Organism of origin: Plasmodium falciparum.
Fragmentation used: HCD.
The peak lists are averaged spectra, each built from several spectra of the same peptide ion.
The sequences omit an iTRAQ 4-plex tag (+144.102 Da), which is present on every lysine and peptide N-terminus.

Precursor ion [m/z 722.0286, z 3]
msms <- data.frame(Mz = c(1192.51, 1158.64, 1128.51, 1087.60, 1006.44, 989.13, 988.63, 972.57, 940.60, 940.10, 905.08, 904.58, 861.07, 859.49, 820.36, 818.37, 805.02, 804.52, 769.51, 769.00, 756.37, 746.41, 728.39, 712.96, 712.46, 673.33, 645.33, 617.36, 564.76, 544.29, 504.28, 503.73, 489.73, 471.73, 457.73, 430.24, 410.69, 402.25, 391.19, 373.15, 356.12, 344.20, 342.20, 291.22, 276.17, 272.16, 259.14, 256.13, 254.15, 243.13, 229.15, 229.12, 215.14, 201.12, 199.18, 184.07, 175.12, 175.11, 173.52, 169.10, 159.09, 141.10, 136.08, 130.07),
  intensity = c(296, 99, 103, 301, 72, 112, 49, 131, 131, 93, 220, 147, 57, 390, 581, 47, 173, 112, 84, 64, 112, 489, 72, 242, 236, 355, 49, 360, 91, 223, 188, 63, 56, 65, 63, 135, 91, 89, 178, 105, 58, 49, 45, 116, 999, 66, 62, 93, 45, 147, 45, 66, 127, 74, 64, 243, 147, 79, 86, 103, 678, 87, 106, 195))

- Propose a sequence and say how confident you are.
  1. DGLNEM[Oxidation]WADLLELIDTR - confident, 99%

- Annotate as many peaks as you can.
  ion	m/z
imm(W)	159.09
y1	175.12
int DL-CO	201.12
int LE-CO	215.14
int DL	229.12
int LE	243.13
y2-NH3	259.14
y2	276.17
int DLL	342.20
int WAD	373.15
y3	391.19
a3	402.25
b3	430.24
y4	504.28
b4	544.29
y5	617.36
a5	645.33
b5	673.33
y6-H2O	728.39
y6	746.41
b6-CH4SO	756.37
b6	820.36
y7	859.49
y8	972.57
b7	1006.44
y9	1087.60
b9-CH4SO	1128.51
y10	1158.64
b9	1192.51

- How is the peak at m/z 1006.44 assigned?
  Peak at m/z 1006.44, assigned b7: the first 7 residues (DGLNEMW), charge 1+.

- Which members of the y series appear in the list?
  y1, y2, y3, y4, y5, y6, y7, y8, y9 and y10.